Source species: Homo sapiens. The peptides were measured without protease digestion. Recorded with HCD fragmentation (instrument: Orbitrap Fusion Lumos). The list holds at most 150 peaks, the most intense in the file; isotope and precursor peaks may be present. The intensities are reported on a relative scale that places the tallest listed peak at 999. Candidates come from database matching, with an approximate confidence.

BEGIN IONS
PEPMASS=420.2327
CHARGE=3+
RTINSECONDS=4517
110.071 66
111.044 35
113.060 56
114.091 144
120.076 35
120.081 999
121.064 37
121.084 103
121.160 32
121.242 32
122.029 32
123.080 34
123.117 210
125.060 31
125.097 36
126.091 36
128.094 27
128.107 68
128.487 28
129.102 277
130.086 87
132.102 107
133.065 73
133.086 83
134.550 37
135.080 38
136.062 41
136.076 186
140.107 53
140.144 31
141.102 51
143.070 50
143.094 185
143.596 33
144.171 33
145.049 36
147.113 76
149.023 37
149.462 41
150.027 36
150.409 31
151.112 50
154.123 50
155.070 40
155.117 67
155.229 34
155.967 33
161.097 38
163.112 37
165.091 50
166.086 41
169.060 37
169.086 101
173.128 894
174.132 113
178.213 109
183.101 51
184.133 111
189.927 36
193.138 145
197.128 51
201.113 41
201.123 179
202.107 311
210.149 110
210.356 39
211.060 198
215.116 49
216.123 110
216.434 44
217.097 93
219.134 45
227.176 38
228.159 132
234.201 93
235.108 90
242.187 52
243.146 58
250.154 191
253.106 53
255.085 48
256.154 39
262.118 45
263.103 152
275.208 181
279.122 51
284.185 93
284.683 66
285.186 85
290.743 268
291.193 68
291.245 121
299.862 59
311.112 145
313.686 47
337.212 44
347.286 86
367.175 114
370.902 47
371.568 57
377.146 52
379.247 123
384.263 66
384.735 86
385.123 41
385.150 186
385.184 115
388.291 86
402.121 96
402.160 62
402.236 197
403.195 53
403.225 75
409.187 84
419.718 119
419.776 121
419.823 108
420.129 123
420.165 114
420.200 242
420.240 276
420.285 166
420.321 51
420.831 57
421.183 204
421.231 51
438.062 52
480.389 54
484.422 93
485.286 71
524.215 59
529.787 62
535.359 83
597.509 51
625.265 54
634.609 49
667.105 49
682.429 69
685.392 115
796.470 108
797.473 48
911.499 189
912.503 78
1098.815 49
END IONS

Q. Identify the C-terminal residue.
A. Lysine [K].

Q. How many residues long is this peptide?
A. Peptide length = 10 residues.

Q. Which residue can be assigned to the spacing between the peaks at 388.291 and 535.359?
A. Spacing 147.068 -> phenylalanine (F), residue mass 147.068.

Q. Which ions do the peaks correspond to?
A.
Imm-F	120.081
Imm-F iso1	121.084
y1-H2O	129.102
y1-NH3	130.086
y1	147.113
a2	173.128
a2 iso1	174.132
b2	201.123
y2	275.208
internal-FDN	377.146
y3	388.291
internal-NFF	409.187
internal-FDNF	524.215
y8^2+	529.787
y4	535.359
y5	682.429
y6	796.470
y6 iso1	797.473
y7	911.499
y7 iso1	912.503

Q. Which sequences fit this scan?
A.
#1 TVFDNFFIKK: confident

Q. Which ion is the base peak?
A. The ion Imm-F gives the peak at m/z 120.081; it corresponds to the immonium ion of phenylalanine.